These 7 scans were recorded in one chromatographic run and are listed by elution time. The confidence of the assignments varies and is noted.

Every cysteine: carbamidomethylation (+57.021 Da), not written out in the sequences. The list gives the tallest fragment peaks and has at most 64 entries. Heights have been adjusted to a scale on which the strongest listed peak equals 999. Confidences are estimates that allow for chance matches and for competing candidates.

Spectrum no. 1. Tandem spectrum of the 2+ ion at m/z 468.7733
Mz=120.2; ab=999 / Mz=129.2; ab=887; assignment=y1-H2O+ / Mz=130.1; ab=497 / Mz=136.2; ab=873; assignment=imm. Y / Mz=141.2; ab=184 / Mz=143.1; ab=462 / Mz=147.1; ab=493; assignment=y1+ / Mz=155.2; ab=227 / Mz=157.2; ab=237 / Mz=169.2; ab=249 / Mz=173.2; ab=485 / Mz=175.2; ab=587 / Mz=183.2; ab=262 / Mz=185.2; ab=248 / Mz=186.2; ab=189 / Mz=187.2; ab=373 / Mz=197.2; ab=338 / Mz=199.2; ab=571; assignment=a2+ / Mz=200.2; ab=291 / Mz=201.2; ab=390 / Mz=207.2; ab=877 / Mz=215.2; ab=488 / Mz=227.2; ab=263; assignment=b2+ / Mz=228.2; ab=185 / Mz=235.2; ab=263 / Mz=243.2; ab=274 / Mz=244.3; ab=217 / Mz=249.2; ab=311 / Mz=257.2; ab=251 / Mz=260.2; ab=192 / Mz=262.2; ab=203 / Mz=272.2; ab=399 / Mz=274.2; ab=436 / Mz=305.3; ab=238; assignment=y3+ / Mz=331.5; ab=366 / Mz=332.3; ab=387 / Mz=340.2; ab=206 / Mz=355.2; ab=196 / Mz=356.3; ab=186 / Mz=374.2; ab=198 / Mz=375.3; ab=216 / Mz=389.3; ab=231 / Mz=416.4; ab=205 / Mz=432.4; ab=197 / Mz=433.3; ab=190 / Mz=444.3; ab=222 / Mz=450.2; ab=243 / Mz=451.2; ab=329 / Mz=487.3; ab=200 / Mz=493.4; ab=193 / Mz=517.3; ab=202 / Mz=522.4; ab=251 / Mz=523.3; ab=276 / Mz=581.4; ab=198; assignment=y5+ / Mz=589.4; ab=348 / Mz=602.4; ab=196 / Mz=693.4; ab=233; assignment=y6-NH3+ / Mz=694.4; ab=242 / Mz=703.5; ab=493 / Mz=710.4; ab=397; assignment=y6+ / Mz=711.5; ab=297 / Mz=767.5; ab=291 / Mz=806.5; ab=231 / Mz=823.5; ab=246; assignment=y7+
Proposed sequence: ILEYLSAK (moderate)

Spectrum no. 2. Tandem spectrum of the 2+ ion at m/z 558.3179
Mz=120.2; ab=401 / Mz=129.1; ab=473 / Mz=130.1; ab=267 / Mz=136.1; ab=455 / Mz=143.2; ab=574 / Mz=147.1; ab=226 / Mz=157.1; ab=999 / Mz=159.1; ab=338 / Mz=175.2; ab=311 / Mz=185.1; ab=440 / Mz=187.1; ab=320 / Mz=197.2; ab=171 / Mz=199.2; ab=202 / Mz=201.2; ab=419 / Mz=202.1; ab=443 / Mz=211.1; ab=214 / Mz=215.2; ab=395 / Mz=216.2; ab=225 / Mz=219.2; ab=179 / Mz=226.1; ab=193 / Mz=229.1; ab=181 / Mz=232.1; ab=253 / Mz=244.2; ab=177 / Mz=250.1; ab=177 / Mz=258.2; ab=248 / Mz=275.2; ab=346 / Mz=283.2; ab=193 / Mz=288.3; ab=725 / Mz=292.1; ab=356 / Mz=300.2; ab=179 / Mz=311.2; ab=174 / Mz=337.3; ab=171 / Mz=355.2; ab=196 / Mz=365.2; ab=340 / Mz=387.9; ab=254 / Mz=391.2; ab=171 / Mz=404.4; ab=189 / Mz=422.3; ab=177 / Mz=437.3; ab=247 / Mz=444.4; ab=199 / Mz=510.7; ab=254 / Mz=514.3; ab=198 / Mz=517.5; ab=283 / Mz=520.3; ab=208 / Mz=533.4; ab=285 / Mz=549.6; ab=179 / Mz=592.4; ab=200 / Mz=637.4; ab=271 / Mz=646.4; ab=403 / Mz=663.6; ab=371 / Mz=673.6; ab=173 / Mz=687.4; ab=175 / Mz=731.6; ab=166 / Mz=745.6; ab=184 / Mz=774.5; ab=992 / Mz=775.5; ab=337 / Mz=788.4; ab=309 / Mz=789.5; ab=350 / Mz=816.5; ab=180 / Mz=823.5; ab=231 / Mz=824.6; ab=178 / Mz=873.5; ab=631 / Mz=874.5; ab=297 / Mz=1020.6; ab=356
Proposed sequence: none found

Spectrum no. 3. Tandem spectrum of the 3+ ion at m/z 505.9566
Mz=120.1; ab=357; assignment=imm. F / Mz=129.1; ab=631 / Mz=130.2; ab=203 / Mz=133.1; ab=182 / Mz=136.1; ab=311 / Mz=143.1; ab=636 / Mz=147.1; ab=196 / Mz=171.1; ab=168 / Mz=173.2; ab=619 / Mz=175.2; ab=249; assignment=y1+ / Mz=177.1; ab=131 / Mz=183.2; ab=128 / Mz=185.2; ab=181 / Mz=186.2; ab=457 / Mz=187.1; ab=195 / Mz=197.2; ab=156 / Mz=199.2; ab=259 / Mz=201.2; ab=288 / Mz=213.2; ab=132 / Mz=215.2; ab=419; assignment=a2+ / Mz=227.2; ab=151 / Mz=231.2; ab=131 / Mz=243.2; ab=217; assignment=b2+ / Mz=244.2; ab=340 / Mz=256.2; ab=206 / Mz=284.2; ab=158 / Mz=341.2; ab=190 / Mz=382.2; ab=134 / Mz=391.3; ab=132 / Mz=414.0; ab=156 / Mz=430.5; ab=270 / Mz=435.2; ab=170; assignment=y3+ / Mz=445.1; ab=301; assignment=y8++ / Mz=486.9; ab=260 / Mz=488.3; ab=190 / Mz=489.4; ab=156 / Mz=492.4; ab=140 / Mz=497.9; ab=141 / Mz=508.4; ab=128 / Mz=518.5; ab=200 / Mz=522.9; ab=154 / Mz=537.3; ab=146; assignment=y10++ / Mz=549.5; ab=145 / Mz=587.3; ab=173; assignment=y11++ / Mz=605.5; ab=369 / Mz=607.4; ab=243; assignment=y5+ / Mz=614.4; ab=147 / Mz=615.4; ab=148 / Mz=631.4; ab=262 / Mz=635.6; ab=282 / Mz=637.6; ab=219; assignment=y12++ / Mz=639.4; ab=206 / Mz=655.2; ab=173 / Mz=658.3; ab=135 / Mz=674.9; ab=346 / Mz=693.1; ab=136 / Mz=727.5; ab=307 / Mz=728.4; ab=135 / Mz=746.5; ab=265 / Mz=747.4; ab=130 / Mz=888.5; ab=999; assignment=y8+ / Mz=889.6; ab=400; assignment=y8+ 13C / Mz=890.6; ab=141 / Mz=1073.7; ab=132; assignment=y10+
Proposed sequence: IETVGKPAIGDFLR (high)

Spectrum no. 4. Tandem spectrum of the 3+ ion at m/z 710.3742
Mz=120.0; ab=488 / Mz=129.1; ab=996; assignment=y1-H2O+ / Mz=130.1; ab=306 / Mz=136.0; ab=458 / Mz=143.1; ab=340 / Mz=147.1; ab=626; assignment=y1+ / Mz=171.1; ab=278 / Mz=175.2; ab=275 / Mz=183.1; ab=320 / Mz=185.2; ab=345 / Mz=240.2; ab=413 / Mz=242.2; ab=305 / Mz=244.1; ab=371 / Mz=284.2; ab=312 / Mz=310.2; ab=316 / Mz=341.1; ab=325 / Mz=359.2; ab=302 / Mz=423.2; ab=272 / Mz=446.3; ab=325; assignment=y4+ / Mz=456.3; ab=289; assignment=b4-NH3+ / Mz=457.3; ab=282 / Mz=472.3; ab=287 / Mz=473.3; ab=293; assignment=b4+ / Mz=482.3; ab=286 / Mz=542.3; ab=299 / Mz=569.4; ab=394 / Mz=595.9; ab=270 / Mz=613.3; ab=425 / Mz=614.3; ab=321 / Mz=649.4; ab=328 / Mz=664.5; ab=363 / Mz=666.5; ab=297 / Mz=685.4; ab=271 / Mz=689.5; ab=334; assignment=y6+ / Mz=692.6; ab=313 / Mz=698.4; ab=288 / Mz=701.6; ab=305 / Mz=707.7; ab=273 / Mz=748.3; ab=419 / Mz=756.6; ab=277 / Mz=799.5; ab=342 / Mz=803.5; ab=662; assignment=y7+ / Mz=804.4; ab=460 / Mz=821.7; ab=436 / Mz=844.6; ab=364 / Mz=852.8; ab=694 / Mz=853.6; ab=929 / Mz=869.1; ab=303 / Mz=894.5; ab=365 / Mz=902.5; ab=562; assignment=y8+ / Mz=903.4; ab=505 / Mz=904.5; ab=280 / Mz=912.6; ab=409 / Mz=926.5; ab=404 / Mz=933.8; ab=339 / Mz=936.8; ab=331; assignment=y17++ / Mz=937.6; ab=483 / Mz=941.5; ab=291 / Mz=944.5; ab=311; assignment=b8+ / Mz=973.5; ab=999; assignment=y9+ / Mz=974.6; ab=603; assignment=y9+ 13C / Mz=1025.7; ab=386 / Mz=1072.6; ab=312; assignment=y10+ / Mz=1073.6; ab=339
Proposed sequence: EKQSLQTELVAVNNELADK (very high)

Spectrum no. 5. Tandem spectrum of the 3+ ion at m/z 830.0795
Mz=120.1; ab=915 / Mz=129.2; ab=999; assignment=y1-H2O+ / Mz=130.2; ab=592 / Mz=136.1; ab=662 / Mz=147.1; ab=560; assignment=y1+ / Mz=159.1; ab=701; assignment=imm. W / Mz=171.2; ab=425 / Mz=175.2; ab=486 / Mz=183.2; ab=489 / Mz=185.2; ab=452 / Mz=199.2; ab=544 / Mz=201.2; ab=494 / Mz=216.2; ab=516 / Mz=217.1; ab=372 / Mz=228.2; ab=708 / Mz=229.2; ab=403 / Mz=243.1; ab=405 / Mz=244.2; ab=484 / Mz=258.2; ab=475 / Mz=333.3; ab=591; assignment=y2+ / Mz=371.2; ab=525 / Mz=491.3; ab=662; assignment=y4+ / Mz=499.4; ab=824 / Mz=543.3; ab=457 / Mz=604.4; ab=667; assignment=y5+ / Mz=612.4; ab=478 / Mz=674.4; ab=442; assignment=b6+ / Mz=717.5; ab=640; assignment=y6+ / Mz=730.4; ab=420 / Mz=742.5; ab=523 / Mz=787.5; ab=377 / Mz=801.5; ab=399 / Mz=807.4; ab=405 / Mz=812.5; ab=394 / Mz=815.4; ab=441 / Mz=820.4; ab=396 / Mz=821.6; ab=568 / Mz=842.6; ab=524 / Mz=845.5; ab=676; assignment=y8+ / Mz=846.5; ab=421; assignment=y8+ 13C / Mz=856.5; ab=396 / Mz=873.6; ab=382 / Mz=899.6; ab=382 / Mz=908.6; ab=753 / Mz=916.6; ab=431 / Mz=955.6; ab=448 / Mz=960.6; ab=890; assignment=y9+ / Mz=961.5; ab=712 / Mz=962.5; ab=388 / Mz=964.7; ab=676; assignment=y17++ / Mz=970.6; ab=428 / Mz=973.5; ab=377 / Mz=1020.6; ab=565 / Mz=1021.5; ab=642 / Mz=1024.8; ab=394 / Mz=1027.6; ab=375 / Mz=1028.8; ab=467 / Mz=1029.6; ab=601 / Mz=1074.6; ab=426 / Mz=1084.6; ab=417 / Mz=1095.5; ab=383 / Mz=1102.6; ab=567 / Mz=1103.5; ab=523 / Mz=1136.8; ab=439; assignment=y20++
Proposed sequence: ESSQEINRLNEDIDGAIISAWK (high)

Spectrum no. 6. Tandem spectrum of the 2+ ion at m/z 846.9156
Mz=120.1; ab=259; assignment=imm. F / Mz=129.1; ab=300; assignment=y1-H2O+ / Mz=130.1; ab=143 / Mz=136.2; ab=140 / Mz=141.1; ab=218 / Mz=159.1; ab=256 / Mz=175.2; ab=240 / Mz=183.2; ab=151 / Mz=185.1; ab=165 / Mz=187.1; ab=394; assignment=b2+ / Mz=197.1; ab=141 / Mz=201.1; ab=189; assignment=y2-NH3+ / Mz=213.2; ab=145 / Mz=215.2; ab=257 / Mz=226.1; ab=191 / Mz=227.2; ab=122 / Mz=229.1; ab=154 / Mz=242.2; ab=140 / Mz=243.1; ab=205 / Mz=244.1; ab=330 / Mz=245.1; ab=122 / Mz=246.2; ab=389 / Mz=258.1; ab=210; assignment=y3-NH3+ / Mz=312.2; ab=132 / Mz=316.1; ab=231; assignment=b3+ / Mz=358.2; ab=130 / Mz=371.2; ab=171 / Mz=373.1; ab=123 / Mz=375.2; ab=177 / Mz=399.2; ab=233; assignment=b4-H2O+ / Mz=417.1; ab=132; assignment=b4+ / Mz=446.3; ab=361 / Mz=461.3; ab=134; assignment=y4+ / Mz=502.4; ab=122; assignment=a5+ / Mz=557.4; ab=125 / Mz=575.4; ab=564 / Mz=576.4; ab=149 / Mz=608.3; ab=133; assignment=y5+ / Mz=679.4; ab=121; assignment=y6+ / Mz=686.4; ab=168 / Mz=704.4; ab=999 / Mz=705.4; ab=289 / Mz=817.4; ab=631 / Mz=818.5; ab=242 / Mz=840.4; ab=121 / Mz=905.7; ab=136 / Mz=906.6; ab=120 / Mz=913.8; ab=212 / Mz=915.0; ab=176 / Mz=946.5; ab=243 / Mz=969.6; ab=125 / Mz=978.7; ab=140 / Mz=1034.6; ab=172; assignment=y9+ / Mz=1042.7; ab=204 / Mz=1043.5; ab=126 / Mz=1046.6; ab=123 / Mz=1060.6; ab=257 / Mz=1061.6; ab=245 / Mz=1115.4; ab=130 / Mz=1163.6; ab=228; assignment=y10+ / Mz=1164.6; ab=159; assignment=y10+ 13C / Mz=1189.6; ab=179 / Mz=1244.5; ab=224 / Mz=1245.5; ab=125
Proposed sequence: DAETIEQNLAFWGAK (very high)

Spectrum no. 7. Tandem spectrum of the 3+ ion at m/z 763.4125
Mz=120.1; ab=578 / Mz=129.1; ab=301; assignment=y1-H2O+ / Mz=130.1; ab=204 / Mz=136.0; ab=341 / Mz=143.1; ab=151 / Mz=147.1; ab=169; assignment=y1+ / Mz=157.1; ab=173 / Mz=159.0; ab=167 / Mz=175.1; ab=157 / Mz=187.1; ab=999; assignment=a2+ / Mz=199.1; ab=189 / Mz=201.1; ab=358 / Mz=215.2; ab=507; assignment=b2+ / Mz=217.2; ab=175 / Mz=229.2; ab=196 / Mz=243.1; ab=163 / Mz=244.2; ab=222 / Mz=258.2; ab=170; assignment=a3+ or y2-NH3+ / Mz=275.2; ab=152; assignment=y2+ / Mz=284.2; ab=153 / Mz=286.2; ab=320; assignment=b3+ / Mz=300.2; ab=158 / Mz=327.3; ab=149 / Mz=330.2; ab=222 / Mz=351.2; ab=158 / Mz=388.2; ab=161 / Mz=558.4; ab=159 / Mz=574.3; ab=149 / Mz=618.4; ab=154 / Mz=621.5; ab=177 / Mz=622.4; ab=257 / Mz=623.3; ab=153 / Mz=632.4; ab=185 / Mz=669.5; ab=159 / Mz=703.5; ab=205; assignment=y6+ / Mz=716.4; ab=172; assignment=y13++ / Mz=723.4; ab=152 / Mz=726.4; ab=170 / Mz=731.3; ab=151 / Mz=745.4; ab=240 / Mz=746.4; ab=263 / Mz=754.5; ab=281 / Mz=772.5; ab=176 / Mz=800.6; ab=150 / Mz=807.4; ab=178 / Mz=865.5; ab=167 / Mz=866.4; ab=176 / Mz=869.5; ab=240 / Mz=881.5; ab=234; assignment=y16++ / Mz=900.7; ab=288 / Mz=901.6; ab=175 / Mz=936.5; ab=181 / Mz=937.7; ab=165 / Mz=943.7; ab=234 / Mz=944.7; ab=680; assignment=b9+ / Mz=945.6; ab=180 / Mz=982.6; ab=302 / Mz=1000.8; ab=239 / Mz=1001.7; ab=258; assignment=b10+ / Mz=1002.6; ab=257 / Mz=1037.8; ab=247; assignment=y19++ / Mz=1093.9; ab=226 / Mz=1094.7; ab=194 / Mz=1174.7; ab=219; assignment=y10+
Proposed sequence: TLAELSLESGINDLESLVEKK (very high)

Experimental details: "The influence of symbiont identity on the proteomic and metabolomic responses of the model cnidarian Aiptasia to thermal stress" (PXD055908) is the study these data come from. Organism of origin: Exaiptasia diaphana. The sample: material: host tissue fraction (symbionts removed). The sample was digested using trypsin. Instrument and fragmentation method: Orbitrap Fusion Lumos, HCD. Fragment m/z values are accurate only to about 0.5.